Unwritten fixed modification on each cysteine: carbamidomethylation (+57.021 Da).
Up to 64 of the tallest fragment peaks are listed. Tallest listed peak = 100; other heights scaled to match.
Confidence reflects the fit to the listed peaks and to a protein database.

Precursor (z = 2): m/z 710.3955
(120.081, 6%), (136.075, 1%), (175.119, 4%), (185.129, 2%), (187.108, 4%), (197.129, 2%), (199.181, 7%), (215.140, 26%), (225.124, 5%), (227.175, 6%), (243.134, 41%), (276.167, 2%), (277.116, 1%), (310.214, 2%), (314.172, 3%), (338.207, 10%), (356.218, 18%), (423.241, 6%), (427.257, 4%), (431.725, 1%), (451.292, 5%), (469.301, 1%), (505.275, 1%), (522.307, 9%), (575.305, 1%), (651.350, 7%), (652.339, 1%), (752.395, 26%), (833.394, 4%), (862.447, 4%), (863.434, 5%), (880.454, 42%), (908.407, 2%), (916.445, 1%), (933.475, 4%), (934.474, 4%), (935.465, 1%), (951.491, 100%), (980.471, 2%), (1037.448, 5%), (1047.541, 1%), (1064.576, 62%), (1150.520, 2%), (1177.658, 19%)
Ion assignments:
120.081	imm F
175.119	y1
185.129	int. LA
199.181	int. LL-CO
215.140	a2
225.124	b2-H2O
227.175	int. LL
243.134	b2
276.167	y2
338.207	b3-H2O
356.218	b3
423.241	y3
431.725	y7-H2O^2
451.292	b4-H2O
469.301	b4
505.275	y4-NH3
522.307	y4
651.350	y5
752.395	y6
862.447	y7-H2O
863.434	y7-NH3
880.454	y7
933.475	y8-H2O
934.474	y8-NH3
951.491	y8
1047.541	y9-NH3
1064.576	y9
1177.658	y10
Possible peptides: {"ELLLAQTEVFTR": "99%"}
Modified residues: none
Elemental formula: C64H106N16O20
Theoretical neutral mass: 1418.7769 Da
Share of listed intensity explained: 92%
Bond coverage: 10 of 11
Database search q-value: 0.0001
Residues whose order the peaks leave open: E1-L2

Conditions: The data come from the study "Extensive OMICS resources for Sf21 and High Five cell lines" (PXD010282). Species in the dataset: Spodoptera frugiperda and Trichoplusia ni. Recorded for this sample: strain: High Five; material: cells; extract: tryptic peptides, high pH reversed-phase prefractionated; method: MaxQuant Andromeda peak list, HCD FTMS. The proteins underwent trypsin digestion. Peaks come from MaxQuant's processed lists, in which most multiply charged fragments are given as 1+.